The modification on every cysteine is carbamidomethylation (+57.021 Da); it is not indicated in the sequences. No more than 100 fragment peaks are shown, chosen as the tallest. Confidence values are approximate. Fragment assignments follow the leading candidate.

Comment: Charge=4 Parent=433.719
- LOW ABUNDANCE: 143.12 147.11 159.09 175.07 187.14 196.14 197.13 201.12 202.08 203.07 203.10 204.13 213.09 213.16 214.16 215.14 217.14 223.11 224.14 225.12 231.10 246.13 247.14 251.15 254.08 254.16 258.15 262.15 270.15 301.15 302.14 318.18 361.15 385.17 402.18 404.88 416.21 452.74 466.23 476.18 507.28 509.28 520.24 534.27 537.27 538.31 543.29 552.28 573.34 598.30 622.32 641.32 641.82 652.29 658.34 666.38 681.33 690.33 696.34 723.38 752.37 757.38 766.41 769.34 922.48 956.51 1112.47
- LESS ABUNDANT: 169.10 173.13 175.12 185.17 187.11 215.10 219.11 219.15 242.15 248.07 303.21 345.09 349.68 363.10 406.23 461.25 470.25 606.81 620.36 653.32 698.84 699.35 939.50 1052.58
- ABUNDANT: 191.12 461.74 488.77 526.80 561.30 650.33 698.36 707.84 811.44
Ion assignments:
* 175.12 = y1 +R
* 303.21 = y2 +K
* 561.30 = y4 +EE
* 698.36 = y5 +H
* 349.68 = y5^2
* 811.44 = y6 +L
* 406.23 = y6^2
* 939.50 = y7 +Q
* 470.25 = y7^2
* 1052.58 = y8 +L
* 526.80 = y8^2
* 606.81 = y9^2 +C
* 404.88 = y9^3
* 650.33 = y10^2 +S
* 707.84 = y11^2 +D
* 757.38 = y12^2 +V
* 219.11 = b2 +AF
* 318.18 = b3 +V
* 520.24 = b5 +DS
* 543.29 = y4-H2O
* 681.33 = y5-NH3
* 922.48 = y7-NH3
* 461.25 = y7-H2O^2
* 461.74 = y7-NH3^2
* 598.30 = y9-NH3^2
* 641.32 = y10-H2O^2
* 641.82 = y10-NH3^2
* 698.84 = y11-H2O^2
* 191.12 = a2
* 175.07 = int DS-CO
* 187.11 = int VD-CO
* 203.07 = int DS
* 214.16 = int LQ-CO
* 215.10 = int VD
* 219.15 = int FV-CO
* 242.15 = int LQ
* 247.14 = int FV
* 248.07 = int SC
* 251.15 = int LH
* 258.15 = int EK
* 302.14 = int VDS
* 345.09 = int DSC-H2O
* 361.15 = int SCL
* 363.10 = int DSC
* 402.18 = int CLQ
* 476.18 = int DSCL
What it could be:
* AFVDSCLQLHEEKR (prob. 0.99)
Modified residues: only the fixed ones
Calculated mass: 1730.8410 Da
Order taken from the database: A1-F2

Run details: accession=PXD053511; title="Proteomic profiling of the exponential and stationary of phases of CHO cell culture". Sampled organism(s): Cricetulus griseus. Experimental condition: strain: CHO-K1GS (non-antibody producing); material: cell pellet; medium: CD FortiCHO with 4 mM L-glutamine; treatment: cycloheximide before harvest; dose: 100 µg/ml for 5 min; time: 96 h (exponential phase). Digestion was done with trypsin. Which instrument and fragmentation? Orbitrap Eclipse and HCD.